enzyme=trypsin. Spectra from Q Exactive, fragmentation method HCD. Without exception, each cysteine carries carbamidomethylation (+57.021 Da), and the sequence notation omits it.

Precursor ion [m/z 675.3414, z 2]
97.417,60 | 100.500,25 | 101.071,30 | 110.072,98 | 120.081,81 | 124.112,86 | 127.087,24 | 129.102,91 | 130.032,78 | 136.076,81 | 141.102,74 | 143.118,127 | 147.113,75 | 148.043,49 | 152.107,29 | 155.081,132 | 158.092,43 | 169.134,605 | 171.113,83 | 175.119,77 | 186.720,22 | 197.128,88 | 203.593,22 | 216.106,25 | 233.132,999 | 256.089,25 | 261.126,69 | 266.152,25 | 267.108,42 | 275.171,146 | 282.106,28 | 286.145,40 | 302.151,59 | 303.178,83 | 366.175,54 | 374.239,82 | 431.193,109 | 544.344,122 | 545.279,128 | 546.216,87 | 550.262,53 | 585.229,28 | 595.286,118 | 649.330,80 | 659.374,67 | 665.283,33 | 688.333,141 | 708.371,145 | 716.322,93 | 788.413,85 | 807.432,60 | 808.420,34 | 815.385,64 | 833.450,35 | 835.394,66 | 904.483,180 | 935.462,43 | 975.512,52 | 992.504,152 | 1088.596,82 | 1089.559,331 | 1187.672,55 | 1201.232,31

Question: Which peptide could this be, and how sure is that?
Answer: M[+15.9949]IPGFEDGLVGAK - 0.99

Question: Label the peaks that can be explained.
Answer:
147.113 y(1)
275.171 y(3)
374.239 y(4)
544.344 y(6)
659.374 y(7)
788.413 y(8)
992.504 y(10)
1089.559 y(11)
545.279 y(11)^2+
261.126 b(2)
129.102 y(1)-H2O
197.128 b(2)-CH4SO
233.132 a(2)
302.151 int(PGF)
431.193 int(PGFE)
546.216 int(PGFED)
120.081 imm(F)

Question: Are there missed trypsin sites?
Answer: There are none.

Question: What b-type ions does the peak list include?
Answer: b2.

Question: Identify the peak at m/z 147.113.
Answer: m/z 147.113 is identified as y(1), representing the last residue (K), charge 1+.